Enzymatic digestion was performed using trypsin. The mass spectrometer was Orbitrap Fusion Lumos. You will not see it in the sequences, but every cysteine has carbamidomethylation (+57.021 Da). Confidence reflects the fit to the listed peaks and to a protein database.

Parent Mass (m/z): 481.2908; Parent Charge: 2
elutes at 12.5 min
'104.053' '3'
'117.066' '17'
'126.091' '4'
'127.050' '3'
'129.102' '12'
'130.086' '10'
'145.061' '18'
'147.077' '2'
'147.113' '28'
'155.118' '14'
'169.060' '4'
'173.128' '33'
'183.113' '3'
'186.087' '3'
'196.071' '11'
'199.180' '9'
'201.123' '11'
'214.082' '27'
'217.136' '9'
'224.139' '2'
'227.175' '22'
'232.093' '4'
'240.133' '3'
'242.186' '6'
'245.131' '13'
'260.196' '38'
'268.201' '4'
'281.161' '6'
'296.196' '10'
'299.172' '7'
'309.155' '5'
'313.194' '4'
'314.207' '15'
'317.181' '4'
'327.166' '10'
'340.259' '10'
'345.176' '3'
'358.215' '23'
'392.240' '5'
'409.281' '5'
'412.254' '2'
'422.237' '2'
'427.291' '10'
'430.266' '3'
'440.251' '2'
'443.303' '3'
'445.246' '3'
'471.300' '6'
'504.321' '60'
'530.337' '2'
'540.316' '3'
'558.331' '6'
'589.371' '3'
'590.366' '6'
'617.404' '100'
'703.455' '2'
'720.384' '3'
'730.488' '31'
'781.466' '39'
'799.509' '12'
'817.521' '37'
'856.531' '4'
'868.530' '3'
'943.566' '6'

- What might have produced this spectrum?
  GSSLLLMLK
Assignment confidence: 0.99

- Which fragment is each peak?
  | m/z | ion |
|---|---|
| 104.053 | M immonium |
| 117.066 | a2 |
| 127.050 | b2-H2O |
| 129.102 | y1-H2O |
| 130.086 | y1-NH3 |
| 145.061 | b2 |
| 147.113 | y1 |
| 173.128 | internal SL-CO |
| 183.113 | internal SL-H2O |
| 199.180 | internal LL-CO |
| 201.123 | internal SL |
| 214.082 | b3-H2O |
| 217.136 | internal LM-CO |
| 227.175 | internal LL |
| 232.093 | b3 |
| 242.186 | y2-H2O |
| 245.131 | internal LM |
| 260.196 | y2 |
| 296.196 | internal SLL-H2O |
| 314.207 | internal SLL |
| 317.181 | a4 |
| 327.166 | b4-H2O |
| 340.259 | internal LLL |
| 345.176 | b4 |
| 358.215 | internal LLM |
| 427.291 | internal SLLL |
| 440.251 | b5-H2O |
| 471.300 | internal LLLM |
| 504.321 | y4 |
| 617.404 | y5 |
| 730.488 | y6 |
| 799.509 | y7-H2O |
| 817.521 | y7 |

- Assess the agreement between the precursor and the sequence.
  Referenced to the computed m/z of 481.2912, the error is -0.8 ppm.

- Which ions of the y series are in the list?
  y1, y2, y4, y5, y6 and y7.

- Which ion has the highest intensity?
  The m/z 617.404 peak is y5, meaning the last 5 residues (LLMLK), charge 1+.

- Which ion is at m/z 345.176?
  Peak at m/z 345.176, assigned b4: the first 4 residues (GSSL), charge 1+.